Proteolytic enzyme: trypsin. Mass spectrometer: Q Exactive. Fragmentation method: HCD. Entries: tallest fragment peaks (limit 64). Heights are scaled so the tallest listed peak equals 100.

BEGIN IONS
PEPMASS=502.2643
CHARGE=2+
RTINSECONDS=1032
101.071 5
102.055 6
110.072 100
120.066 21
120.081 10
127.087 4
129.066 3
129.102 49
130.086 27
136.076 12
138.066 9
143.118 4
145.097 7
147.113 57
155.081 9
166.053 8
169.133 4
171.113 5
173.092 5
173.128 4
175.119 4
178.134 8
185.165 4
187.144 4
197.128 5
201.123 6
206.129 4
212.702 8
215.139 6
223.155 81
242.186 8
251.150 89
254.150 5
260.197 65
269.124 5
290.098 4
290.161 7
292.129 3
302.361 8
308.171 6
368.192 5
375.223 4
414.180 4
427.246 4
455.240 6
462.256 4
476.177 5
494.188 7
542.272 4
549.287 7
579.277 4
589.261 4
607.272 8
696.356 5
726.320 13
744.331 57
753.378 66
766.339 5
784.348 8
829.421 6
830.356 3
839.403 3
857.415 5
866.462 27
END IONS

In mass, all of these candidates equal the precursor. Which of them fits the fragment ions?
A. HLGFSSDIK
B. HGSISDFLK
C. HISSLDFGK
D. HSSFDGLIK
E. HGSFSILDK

Result: A, HLGFSSDIK.

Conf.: secure
Peak labels:
147.113: y1
260.197: y2
375.223: y3
462.256: y4
549.287: y5
696.356: y6
753.378: y7
866.462: y8
251.150: b2
308.171: b3
455.240: b4
542.272: b5
744.331: b7
857.415: b8
129.102: y1-H2O
130.086: y1-NH3
242.186: y2-H2O
290.161: b3-H2O
726.320: b7-H2O
839.403: b8-H2O
223.155: a2
427.246: a4
829.421: a8
143.118: internal-LG-CO
171.113: internal-LG
290.098: internal-SSD
292.129: internal-GFS
110.072: immonium H
120.081: immonium F